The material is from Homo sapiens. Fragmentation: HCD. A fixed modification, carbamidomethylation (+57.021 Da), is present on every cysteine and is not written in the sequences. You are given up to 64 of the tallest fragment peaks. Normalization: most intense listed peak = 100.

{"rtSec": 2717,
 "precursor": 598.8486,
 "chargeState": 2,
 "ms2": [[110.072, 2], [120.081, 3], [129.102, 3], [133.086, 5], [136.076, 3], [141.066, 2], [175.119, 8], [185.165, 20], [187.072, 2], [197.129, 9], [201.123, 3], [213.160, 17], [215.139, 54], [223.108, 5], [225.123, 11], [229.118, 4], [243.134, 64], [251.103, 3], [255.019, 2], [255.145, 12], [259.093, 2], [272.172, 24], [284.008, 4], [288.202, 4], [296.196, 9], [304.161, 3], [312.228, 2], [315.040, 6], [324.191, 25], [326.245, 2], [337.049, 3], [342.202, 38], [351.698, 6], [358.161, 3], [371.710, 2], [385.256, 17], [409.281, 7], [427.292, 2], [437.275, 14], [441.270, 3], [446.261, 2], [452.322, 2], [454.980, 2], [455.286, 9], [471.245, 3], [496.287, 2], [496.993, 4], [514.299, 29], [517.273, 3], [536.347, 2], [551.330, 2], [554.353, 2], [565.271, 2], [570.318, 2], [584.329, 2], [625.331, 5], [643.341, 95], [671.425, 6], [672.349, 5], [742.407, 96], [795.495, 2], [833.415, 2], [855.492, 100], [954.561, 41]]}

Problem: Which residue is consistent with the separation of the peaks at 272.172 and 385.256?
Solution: Gap 113.084: leucine or isoleucine (L/I), residue mass 113.084.

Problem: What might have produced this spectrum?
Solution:
1. ELVLVEEIPR, high, 99%

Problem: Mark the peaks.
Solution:
| m/z | ion |
|---|---|
| 855.492 | y7 |
| 742.407 | y6 |
| 643.341 | y5 |
| 243.134 | b2 |
| 215.139 | a2 |
| 954.561 | y8 |
| 342.202 | b3 |
| 514.299 | y4 |
| 324.191 | b3-H2O |
| 272.172 | y2 |
| 185.165 | int LV-CO |
| 213.160 | int LV |
| 385.256 | y3 |
| 437.275 | b4-H2O |
| 255.145 | y2-NH3 |
| 225.123 | b2-H2O |
| 455.286 | b4 |
| 175.119 | y1 |
| 625.331 | y5-H2O |
| 229.118 | int VE |
| 441.270 | int VLVE |
| 201.123 | int VE-CO |
| 358.161 | int VEE |
| 471.245 | int LVEE |
| 312.228 | int VLV |
| 427.292 | a4 |
| 496.287 | y4-H2O |
| 536.347 | b5-H2O |
| 259.093 | int EE |
| 371.710 | y6++ |
| 554.353 | b5 |
| 326.245 | int LVL |